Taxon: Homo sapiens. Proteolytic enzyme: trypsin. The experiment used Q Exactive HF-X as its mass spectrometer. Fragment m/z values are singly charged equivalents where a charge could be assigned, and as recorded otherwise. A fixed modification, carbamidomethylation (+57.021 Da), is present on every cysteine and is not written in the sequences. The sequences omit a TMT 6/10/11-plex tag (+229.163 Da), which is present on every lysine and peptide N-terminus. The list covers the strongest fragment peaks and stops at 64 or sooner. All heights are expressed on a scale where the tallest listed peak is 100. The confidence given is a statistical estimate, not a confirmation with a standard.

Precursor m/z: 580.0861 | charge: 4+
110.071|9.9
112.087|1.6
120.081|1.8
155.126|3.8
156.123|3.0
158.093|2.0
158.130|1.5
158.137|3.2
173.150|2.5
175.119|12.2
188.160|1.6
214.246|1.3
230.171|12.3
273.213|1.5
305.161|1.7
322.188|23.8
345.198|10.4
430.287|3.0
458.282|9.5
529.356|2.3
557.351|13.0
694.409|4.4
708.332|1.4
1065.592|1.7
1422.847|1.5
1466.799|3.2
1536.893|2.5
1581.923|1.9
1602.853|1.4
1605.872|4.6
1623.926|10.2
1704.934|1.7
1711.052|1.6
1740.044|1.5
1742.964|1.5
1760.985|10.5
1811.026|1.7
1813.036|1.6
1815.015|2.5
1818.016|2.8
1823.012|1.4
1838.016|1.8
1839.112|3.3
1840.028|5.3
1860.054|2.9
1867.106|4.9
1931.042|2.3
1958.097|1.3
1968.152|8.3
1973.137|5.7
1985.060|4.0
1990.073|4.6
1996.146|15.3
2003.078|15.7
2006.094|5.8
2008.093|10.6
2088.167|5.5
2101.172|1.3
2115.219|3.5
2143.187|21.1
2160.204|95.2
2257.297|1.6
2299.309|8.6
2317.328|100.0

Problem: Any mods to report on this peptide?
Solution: No modifications to list.

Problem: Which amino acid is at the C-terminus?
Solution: The residue is arginine (R).

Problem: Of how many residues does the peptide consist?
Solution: 13 residues long.

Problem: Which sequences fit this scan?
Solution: DLVHSNKKEQEFR
Estimated probability: 99%

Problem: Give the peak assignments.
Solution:
- 175.119: y1
- 322.188: y2
- 708.332: y5
- 1065.592: y6
- 1422.847: y7
- 1536.893: y8
- 1623.926: y9
- 1760.985: y10
- 1860.054: y11
- 1973.137: y12
- 345.198: b1
- 458.282: b2
- 557.351: b3
- 694.409: b4
- 1867.106: b10
- 1996.146: b11
- 158.093: y1-NH3
- 305.161: y2-NH3
- 1742.964: y10-H2O
- 430.287: a2
- 529.356: a3
- 1839.112: a10
- 1968.152: a11
- 2317.328: parent
- 110.071: immonium H
- 112.087: immonium R-NH3
- 120.081: immonium F
- 230.171: cleaved tag

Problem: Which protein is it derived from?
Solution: Thyroid hormone receptor-associated protein 3 (THRAP3, Q9Y2W1), residues 596 to 608.

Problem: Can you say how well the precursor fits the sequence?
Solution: That is an error of -0.2 ppm, since the calculated m/z is 580.0862.